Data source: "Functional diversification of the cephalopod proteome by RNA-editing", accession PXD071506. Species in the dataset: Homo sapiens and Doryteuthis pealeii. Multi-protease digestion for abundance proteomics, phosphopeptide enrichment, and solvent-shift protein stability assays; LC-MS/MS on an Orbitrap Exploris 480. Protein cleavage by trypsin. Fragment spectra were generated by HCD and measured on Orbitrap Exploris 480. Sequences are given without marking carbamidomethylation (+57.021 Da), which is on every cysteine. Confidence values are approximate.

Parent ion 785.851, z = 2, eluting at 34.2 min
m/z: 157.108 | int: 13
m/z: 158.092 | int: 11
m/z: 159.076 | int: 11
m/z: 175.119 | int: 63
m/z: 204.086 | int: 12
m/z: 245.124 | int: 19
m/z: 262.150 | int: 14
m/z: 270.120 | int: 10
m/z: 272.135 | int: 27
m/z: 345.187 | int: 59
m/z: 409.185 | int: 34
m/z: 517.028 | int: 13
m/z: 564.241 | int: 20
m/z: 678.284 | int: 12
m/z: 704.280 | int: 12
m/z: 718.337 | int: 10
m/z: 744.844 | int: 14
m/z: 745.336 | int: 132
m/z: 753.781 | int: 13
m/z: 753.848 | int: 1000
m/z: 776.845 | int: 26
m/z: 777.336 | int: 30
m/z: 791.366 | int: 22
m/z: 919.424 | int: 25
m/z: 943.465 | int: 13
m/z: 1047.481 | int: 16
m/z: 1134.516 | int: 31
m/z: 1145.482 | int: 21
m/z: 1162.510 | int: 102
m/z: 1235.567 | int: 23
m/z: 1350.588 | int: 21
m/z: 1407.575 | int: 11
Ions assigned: 157.11 (y1-H2O) | 158.09 (y1-NH3) | 175.12 (y1) | 245.12 (y2-NH3) | 262.15 (y2) | 272.14 (b2) | 345.19 (y3-CH4SO) | 409.19 (y3) | 564.24 (b4) | 678.28 (b5) | 753.85 (precursor-CH4SO++) | 776.85 (precursor-H2O++) | 777.34 (precursor-NH3++) | 791.37 (b6) | 919.42 (b7) | 1047.48 (b8) | 1134.52 (a9) | 1145.48 (b9-NH3) | 1162.51 (b9) | 1235.57 (y10-CH4SO) | 1350.59 (y11-CH4SO)
Assignment: RDYENLQQDM[+15.9949]SR
Match probability: 0.99
Modifications: oxidation on M10
Elemental formula: C62H99N21O25S
Theoretical neutral mass: 1569.6842 Da
Explained intensity: 86%
Bonds covered: 9 of 11
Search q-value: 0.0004
Source protein: Kinesin heavy chain (P21613)
Measured neutral mass: 1569.687 Da